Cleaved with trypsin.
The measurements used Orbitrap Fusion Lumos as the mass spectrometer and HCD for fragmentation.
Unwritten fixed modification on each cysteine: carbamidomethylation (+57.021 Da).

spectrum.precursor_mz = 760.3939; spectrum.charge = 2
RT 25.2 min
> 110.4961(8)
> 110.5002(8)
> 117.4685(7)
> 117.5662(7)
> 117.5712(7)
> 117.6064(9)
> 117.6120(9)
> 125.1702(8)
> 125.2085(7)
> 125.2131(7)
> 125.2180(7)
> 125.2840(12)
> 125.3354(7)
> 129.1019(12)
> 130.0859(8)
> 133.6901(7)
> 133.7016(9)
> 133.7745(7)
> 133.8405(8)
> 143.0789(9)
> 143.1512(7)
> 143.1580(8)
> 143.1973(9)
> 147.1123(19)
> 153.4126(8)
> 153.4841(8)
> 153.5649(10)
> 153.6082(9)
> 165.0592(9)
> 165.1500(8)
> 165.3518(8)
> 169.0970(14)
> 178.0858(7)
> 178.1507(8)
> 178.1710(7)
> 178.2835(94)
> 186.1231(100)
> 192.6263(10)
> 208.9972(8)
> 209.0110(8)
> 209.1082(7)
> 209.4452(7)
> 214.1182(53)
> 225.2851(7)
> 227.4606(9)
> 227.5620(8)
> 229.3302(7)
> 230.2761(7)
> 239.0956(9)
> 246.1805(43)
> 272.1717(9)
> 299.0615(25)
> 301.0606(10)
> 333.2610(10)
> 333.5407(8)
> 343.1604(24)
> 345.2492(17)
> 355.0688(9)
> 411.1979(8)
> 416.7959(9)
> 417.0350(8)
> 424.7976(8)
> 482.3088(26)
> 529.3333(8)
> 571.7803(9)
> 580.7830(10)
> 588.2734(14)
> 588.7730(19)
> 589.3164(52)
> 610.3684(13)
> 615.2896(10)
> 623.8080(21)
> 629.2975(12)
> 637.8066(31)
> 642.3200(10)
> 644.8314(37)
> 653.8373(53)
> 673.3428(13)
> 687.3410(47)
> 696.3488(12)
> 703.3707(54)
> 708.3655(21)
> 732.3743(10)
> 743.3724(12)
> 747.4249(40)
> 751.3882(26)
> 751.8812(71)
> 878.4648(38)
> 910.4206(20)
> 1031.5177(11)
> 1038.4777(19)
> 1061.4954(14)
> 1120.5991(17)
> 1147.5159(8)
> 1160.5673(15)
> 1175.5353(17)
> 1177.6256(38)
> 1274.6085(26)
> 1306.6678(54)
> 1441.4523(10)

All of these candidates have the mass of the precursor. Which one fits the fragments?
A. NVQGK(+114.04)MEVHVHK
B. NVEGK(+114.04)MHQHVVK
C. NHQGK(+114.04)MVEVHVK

The peptide is NVEGK(+114.04)MHQHVVK (B). How many b and y ions does each candidate match? 6 for A, 23 for B and 8 for C.

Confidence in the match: almost certain, 99%
Ions assigned: 129.1019 is y1-H2O, 130.0859 is y1-NH3, 147.1123 is y1, 186.1231 is a2, 214.1182 is b2, 246.1805 is y2, 343.1604 is b3, 345.2492 is y3, 482.3088 is y4, 588.2734 is b9²⁺, 588.7730 is b9²⁺ isotope, 589.3164 is y9²⁺, 610.3684 is y5, 629.2975 is b10-NH3²⁺, 637.8066 is b10²⁺, 642.3200 is b5, 644.8314 is y10-H2O²⁺, 653.8373 is y10²⁺, 687.3410 is b11²⁺, 703.3707 is y11²⁺, 747.4249 is y6, 751.3882 is p-H2O²⁺, 751.8812 is p-NH3²⁺, 878.4648 is y7, 910.4206 is b7, 1038.4777 is b8, 1120.5991 is y8, 1175.5353 is b9, 1177.6256 is y9, 1274.6085 is b10, 1306.6678 is y10